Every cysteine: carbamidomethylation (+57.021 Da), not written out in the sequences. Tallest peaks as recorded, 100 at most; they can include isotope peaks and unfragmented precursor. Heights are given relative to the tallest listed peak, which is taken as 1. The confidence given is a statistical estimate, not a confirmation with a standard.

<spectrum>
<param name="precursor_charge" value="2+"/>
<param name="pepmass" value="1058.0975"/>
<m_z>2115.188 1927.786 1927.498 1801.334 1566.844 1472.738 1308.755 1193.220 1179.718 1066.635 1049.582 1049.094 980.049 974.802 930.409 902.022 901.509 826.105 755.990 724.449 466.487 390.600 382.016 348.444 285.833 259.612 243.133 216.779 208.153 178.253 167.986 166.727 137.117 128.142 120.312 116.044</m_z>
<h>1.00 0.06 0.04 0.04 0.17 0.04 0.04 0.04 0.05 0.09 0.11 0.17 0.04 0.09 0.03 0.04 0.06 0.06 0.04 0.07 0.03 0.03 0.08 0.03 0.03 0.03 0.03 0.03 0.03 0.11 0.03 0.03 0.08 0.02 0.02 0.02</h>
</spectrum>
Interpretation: ELAK(+8.01)VEEEIQTLSQVLAAK(+8.01)
Est. probability: 90%
Monoisotopic mass: 2114.1805 Da
Error: -0.0 ppm
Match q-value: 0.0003
Protein match: Tumor protein D52 (TPD52, P55327)
Precursor neutral mass: 2114.180 Da
Order not fixed by the main ion series: E1-L2, K4-V5, Q10-L12, S13-K19
Annotation: 2115.19 is precursor, 1049.09 is precursor-H2O++, 1566.84 is y14, 1049.58 is precursor-NH3++, 1066.64 is y10, 137.12 is y1-H2O, 724.45 is y7, 901.51 is y16++, 1179.72 is y11, 1308.76 is y12, 208.15 is y2-H2O, 243.13 is b2

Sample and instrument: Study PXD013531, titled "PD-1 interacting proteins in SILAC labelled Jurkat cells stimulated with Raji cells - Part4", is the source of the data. The analysed material came from Homo sapiens. Recorded for this sample: strain: Jurkat T cells with heavy-labelled Raji B cells; material: PD-1-OST affinity-purified complexes from cell lysate; extract: Strep-Tactin affinity purification. Proteins were proteolysed with trypsin. Mass spectrometer used: Orbitrap Fusion Lumos. Processing: isotope clusters collapsed and converted to charge 1; other peaks left as measured.